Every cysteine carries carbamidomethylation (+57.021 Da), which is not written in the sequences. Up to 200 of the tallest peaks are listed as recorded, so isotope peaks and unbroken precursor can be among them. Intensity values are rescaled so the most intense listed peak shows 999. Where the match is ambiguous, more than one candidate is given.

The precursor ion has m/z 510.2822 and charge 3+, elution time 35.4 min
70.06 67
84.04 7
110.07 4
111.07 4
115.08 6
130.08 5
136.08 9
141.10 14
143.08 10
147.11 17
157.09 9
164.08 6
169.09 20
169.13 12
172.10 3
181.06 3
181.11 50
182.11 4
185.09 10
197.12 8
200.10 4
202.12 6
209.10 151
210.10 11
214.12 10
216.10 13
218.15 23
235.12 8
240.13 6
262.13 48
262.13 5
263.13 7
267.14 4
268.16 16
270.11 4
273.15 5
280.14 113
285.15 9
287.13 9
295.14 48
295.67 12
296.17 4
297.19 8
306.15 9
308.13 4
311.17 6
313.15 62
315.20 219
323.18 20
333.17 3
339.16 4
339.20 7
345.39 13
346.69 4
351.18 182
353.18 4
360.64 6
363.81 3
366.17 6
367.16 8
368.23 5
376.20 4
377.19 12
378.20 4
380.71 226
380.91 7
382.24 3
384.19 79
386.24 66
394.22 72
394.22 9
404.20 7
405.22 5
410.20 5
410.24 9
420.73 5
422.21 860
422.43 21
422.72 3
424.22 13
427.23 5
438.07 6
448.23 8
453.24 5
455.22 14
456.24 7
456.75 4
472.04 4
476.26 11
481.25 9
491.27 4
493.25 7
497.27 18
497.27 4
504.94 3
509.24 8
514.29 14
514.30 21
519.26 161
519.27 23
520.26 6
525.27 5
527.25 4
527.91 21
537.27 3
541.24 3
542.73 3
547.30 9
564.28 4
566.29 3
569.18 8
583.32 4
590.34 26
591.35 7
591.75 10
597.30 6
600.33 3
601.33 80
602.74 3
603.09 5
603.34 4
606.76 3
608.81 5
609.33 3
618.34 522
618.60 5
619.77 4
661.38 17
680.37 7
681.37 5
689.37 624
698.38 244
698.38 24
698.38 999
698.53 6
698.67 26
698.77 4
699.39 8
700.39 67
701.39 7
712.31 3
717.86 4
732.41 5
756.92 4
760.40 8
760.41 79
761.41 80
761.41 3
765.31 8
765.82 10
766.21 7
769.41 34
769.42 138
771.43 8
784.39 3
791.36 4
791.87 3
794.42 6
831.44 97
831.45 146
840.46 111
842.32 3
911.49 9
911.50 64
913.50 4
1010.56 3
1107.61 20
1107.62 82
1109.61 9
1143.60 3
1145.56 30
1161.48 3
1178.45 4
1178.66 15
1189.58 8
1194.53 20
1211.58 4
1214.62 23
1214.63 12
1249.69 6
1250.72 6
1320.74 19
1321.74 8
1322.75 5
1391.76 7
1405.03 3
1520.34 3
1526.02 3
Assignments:
147.11  y(1)
218.15  y(2)
315.20  y(3)
386.24  y(4)
514.30  y(5)
601.33  y(6)
698.38  y(7)
769.42  y(8)
840.46  y(9)
420.73  y(9)(2+)
911.50  y(10)
456.24  y(10)(2+)
1010.56  y(11)
1107.62  y(12)
1178.66  y(13)
1249.69  y(14)
1320.74  y(15)
1391.76  y(16)
209.10  b(2)
280.14  b(3)
351.18  b(4)
422.21  b(5)
519.27  b(6)
618.34  b(7)
689.37  b(8)
760.41  b(9)
380.71  b(9)(2+)
831.45  b(10)
1143.60  b(13)
1214.62  b(14)
297.19  y(3)-18
368.23  y(4)-18
497.27  y(5)-17
583.32  y(6)-18
680.37  y(7)-18
681.37  y(7)-17
376.20  y(8)-18(2+)
262.13  b(3)-18
333.17  b(4)-18
404.20  b(5)-18
600.33  b(7)-18
181.11  a(2)
323.18  a(4)
394.22  a(5)
491.27  a(6)
590.34  a(7)
661.38  a(8)
732.41  a(9)
216.10  int. SQ
240.13  int. AAP
268.16  int. APV
285.15  int. AAAA
287.13  int. SQA
311.17  int. AAAP
313.15  int. PSQ
384.19  int. APSQ
410.24  int. PVAAA
182.11  a(2) iso1
210.10  b(2) iso1
263.13  b(3)-18 iso1
761.41  b(9) iso1
1321.74  y(15) iso1
1322.75  y(15) iso2
Sequence: HAAAAPVAAAPSQAPAK (firm)
Calculated monoisotopic mass: 1527.8158 Da | Precursor mass error: +5.9 ppm | Intensity explained: 62% | Bond coverage: 16 of 16 | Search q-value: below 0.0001 | Source protein: Large ribosomal subunit protein P1 (rpl12, A0A1N5SIB9) | Neutral mass: 1527.825 Da

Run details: This one is from Cuniculiplasma divulgatum. Sample conditions: strain: S5 (JCM 30642T); material: cells; medium: modified DSMZ medium 88. The digest was prepared with trypsin.